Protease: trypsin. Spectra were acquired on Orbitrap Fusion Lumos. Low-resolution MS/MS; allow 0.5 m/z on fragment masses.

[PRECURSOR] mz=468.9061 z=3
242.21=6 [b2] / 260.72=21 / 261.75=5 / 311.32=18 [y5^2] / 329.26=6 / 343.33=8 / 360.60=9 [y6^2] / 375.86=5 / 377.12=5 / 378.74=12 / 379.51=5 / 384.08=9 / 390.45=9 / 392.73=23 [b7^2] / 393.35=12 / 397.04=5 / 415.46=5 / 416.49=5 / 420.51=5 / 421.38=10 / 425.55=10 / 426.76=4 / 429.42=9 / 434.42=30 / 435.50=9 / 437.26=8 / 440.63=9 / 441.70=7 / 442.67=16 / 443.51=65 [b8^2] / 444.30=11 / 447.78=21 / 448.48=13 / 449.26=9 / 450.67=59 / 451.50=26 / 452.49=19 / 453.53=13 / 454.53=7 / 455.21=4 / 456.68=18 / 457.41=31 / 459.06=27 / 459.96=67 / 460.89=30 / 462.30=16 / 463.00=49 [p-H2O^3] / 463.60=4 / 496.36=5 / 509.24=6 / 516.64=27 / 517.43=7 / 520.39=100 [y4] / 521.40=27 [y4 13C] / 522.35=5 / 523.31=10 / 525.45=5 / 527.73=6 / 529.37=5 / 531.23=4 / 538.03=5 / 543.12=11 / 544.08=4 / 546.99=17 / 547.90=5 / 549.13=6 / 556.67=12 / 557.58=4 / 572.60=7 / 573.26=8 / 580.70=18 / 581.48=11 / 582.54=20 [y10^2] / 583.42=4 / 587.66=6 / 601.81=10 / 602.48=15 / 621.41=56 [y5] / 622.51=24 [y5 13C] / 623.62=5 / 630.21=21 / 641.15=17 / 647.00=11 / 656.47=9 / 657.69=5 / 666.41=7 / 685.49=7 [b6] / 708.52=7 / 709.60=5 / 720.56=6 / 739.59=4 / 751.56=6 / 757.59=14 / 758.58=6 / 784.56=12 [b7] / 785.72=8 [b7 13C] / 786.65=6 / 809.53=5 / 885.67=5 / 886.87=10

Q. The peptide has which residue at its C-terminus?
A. K, lysine.

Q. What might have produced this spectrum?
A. LKQGEEVTPEM[Oxidation]K (confidence 98%)